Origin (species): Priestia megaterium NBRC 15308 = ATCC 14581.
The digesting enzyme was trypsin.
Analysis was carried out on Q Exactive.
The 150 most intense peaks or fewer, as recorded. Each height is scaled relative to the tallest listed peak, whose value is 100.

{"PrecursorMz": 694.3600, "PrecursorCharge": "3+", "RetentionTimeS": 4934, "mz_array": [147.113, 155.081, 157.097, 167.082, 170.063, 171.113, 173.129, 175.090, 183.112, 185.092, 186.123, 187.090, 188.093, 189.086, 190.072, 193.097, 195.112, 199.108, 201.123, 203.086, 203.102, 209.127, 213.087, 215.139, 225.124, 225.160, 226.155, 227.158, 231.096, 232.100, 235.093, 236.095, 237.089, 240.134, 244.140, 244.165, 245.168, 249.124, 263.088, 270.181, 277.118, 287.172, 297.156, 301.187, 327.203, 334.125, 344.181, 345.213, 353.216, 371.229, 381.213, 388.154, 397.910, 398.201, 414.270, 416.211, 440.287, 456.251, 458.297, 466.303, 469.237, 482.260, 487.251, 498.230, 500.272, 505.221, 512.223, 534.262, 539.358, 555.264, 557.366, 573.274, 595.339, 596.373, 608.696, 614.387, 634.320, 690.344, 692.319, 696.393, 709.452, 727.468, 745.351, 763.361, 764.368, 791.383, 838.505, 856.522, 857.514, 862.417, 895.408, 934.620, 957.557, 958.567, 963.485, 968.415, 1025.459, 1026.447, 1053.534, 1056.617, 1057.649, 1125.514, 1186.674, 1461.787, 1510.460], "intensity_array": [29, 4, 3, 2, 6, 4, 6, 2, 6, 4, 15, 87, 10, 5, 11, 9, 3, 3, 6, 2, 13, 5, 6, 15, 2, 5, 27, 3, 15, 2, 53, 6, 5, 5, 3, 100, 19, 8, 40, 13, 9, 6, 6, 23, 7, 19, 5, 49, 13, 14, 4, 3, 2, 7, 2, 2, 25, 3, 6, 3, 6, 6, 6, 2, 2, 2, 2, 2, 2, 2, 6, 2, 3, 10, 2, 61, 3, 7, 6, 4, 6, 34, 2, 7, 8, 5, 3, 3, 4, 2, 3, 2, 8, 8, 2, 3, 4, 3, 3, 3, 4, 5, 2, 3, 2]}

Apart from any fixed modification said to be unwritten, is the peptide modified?
No modifications to list.

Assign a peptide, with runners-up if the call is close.
1. MMATGKEFEVTELGVLTPK	confident

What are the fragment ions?
* 147.113 = y1 +K
* 244.165 = y2 +P
* 345.213 = y3 +T
* 458.297 = y4 +L
* 557.366 = y5 +V
* 614.387 = y6 +G
* 727.468 = y7 +L
* 957.557 = y9 +TE
* 1461.787 = y13
* 263.088 = b2 +MM
* 334.125 = b3 +A
* 226.155 = y2-H2O
* 327.203 = y3-H2O
* 440.287 = y4-H2O
* 539.358 = y5-H2O
* 270.181 = y5-H2O 2+
* 596.373 = y6-H2O
* 838.505 = y8-H2O
* 235.093 = a2
* 157.097 = int. GV
* 171.113 = int. LG
* 173.129 = int. VT-CO
* 175.090 = int. MA-CO
* 183.112 = int. VT-H2O
* 186.123 = int. GK
* 199.108 = int. TP
* 201.123 = int. VT
* 203.086 = int. MA
* 203.102 = int. TE-CO
* 213.087 = int. TE-H2O
* 215.139 = int. LT
* 231.096 = int. TE
* 249.124 = int. EF-CO
* 277.118 = int. EF
* 287.172 = int. TGK
* 344.181 = int. TEL
* 371.229 = int. GVLT
* 416.211 = int. TGKE
* 227.158 = y2-H2O iso1
* 232.100 = int. TE iso1
* 236.095 = a2 iso1
* 245.168 = y2 iso1
* 958.567 = y9 iso1

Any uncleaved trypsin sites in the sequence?
Count: 1. Location: after K6.

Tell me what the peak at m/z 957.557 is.
m/z 957.557 is y9: the last 9 residues (TELGVLTPK), charge 1+.

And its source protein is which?
Elongation factor 4 (lepA, A0A0B6AJY3), residues 234 to 252.